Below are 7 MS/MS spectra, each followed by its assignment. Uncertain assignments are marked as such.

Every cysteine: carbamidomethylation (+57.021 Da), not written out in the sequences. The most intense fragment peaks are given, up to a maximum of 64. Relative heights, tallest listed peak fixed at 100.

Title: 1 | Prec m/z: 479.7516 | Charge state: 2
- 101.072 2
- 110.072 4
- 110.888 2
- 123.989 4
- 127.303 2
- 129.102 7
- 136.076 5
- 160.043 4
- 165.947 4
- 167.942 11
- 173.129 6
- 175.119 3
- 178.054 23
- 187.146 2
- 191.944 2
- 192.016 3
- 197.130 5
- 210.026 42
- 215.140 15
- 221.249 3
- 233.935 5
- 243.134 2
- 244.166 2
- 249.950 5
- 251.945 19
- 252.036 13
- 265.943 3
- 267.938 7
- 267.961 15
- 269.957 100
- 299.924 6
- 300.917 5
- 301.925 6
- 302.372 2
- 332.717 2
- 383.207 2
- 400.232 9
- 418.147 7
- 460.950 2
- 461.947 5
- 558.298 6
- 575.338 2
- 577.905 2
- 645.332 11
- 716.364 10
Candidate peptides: {"ELASGTPQR": "85%", "something unlisted": "15%"}
PTMs: none | Chemical formula: C39H67N13O15 | Observed mass: 957.489 Da | Residues the ladder does not order: E1-L2, G5-T6, P7-Q8
Peaks accounted for:
* 175.119 = y1 +R
* 400.232 = y3 +PQ
* 558.298 = y5 +GT
* 645.332 = y6 +S
* 716.364 = y7 +A
* 243.134 = b2 +EL
* 383.207 = y3-17
* 215.140 = a2
* 101.072 = imm Q

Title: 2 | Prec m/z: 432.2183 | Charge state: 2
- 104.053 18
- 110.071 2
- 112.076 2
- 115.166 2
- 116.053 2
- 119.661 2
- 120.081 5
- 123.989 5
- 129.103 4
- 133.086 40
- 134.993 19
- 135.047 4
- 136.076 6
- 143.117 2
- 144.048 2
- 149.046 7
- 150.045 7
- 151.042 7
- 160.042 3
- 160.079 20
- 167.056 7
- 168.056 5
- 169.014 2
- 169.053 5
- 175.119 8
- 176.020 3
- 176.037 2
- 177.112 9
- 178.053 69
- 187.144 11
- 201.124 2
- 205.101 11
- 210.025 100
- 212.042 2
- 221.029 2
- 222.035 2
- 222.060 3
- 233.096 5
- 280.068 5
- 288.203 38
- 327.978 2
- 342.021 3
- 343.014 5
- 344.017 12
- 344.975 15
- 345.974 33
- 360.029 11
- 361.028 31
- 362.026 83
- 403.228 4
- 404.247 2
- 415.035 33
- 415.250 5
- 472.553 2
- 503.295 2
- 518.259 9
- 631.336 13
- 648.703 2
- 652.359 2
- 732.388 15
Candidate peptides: {"MTIDDLR": "90%"}
PTMs: none | Chemical formula: C35H62N10O13S | Observed mass: 862.422 Da | Residues the ladder does not order: none
Peaks accounted for:
* 175.119 = y1 +R
* 288.203 = y2 +L
* 403.228 = y3 +D
* 518.259 = y4 +D
* 631.336 = y5 +I
* 732.388 = y6 +T
* 233.096 = b2 +MT
* 205.101 = a2
* 104.053 = imm M

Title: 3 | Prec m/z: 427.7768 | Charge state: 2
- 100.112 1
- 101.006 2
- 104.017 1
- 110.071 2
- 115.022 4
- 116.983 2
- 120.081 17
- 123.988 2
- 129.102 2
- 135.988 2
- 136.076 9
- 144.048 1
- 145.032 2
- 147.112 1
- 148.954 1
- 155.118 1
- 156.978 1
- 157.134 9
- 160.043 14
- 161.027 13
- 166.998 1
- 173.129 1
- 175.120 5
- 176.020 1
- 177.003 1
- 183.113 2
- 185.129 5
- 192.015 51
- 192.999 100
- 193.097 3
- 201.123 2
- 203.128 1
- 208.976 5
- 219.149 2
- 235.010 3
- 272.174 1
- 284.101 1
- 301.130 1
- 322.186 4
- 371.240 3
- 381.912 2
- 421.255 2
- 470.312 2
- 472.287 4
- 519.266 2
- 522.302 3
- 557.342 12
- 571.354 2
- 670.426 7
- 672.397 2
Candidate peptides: {"ALISVPVR": "65%", "ALIIAPTR": "15%", "something unlisted": "20%"}
Observed mass: 853.539 Da
Peaks accounted for for the first candidate:
* 175.120 = y1 +R
* 371.240 = y3 +PV
* 470.312 = y4 +V
* 557.342 = y5 +S
* 670.426 = y6 +I
* 185.129 = b2 +AL
* 157.134 = a2

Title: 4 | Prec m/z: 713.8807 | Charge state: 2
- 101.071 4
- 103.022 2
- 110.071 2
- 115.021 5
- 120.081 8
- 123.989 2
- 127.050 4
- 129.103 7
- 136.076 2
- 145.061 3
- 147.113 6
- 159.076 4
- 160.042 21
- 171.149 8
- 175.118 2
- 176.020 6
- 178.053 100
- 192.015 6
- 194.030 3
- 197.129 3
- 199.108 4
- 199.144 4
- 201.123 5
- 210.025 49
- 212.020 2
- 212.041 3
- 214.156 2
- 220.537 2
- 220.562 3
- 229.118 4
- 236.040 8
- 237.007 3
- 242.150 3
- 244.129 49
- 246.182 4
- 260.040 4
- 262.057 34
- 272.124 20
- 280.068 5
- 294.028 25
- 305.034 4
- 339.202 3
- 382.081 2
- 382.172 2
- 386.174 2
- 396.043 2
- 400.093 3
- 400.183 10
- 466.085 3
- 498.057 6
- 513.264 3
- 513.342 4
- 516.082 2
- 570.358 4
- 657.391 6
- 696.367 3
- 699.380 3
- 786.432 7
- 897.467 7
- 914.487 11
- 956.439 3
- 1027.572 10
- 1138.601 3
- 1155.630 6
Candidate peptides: not identified
Observed mass: 1425.747 Da

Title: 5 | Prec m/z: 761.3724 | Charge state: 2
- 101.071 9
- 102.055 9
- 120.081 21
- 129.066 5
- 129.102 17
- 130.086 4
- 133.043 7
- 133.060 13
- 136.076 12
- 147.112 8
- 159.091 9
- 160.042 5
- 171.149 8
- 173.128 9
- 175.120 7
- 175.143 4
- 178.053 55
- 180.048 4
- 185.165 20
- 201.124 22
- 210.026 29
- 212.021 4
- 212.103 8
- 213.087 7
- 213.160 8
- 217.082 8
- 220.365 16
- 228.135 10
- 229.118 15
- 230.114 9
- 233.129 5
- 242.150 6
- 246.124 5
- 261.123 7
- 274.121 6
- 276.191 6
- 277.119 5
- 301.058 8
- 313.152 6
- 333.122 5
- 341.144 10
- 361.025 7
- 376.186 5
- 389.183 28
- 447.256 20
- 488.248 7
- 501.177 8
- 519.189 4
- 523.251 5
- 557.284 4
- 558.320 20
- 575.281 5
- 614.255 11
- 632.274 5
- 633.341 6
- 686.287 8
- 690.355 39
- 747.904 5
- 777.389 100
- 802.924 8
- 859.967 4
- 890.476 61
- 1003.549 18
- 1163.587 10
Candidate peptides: none found
Observed mass: 1520.730 Da

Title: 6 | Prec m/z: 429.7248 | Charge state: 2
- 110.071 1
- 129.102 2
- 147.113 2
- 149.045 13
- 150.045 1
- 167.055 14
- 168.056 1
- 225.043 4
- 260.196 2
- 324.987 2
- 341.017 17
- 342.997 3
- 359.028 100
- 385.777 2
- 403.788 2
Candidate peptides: {"NQLQEAR": "25%", "something unlisted": "75%"}
Observed mass: 857.435 Da
Peaks accounted for: no ion series assigned

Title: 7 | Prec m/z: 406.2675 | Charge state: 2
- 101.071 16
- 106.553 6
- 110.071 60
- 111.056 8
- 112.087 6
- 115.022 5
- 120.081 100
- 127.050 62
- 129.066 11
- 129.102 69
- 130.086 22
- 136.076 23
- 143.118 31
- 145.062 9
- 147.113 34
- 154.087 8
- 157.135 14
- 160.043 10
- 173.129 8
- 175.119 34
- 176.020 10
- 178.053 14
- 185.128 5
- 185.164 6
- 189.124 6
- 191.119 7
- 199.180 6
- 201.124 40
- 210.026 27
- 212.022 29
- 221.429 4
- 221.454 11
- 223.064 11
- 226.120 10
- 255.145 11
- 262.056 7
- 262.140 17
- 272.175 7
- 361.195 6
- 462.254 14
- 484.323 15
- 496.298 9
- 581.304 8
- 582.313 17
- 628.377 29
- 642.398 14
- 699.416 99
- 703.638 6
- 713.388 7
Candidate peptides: no reliable match
Observed mass: 810.520 Da

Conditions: enzyme=trypsin. Mass spectrometer: Orbitrap Fusion. The software merged each recognised isotope cluster into one peak at charge 1.